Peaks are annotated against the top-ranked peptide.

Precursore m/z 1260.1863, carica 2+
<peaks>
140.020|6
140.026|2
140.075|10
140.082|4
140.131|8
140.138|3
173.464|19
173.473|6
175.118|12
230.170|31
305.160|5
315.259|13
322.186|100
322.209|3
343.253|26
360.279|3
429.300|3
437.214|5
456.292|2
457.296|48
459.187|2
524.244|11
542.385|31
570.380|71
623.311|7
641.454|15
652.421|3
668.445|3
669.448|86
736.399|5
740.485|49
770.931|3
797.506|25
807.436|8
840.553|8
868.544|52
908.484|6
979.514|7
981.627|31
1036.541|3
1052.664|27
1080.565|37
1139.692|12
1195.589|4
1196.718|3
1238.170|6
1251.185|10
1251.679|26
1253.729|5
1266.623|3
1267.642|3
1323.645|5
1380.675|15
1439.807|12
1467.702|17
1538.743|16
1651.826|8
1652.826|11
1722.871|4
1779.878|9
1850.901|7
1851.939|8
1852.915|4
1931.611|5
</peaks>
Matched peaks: 175.118: y1 +R, 322.186: y2 +F, 437.214: y3 +D, 524.244: y4 +S, 623.311: y5 +V, 736.399: y6 +L, 807.436: y7 +A, 908.484: y8 +T, 979.514: y9 +A, 1080.565: y10 +T, 1195.589: y11 +D, 1266.623: y12 +A, 1323.645: y13 +G, 1380.675: y14 +G, 1467.702: y15 +S, 1538.743: y16 +A, 1651.826: y17 +L, 1722.871: y18 +A, 1779.878: y19 +G, 1850.901: y20 +A, 343.253: b1 +[TMT6plex]-L, 457.296: b2 +N, 570.380: b3 +L, 669.448: b4 +V, 740.485: b5 +A, 797.506: b6 +G, 868.544: b7 +A, 981.627: b8 +L, 1052.664: b9 +A, 1139.692: b10 +S, 1196.718: b11 +G, 1253.729: b12 +G, 1439.807: b14 +AD, 305.160: y2-NH3, 652.421: b4-NH3, 315.259: a1, 429.300: a2, 542.385: a3, 641.454: a4, 840.553: a7, 1251.185: prec-H2O++, 1251.679: prec-NH3++, 230.170: cleaved tag, 1652.826: y17 13C
Ranking: {"[TMT6plex]-LNLVAGALASGGADTATALVSDFR": "very strong"}
PTMs: a TMT 6/10/11-plex tag on the N-terminus | Error: -0.5 ppm | Share of listed intensity explained: 90% | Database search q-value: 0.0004 | Source protein: Oligopeptide transporter protein (CTHT_0074600, G0SI59) | Protein's organism: Chaetomium thermophilum | Observed mass: 2518.358 Da | Residues the ladder does not order: none

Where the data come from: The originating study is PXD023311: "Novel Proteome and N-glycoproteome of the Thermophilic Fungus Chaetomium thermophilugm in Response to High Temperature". The sample was sourced from Thermochaetoides thermophila. Protease: trypsin. Fragmentation: HCD; instrument: Q Exactive Plus.